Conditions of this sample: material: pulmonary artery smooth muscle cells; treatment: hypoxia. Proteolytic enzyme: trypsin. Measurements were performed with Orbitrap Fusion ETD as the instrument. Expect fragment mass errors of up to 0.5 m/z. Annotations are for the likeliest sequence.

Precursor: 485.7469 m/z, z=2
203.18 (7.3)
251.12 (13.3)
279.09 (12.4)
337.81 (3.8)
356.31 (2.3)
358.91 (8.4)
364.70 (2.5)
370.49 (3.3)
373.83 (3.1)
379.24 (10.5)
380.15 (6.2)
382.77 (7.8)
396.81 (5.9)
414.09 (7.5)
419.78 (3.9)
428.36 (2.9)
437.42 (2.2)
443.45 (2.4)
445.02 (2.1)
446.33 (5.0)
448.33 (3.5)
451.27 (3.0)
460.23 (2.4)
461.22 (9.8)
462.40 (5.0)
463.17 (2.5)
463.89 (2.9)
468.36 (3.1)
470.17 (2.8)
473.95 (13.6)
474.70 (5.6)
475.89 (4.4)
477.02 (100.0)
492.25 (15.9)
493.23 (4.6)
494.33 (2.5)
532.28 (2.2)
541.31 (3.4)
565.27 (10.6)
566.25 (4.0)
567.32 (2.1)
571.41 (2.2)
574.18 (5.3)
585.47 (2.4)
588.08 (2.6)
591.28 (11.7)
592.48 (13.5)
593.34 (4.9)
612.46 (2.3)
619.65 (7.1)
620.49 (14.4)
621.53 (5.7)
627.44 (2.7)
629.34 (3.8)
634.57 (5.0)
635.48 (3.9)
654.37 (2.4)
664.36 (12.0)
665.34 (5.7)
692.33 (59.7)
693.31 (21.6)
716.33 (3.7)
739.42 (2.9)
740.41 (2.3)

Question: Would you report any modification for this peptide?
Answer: No modification to report.

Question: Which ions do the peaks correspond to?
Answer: 379.24 y3, 492.25 y4, 591.28 y5, 692.33 y6, 279.09 b2, 461.22 b4-H2O, 251.12 a2, 477.02 p-H2O^2+, 493.23 y4 isotope, 693.31 y6 isotope

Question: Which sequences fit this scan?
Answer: FMTVLCTR, 0.95

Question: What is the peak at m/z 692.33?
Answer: m/z 692.33 is due to y6, that is, the last 6 residues (TVLCTR), charge 1+.

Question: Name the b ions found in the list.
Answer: b2.

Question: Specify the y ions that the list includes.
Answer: y3, y4, y5 and y6.

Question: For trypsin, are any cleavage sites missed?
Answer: The peptide contains none.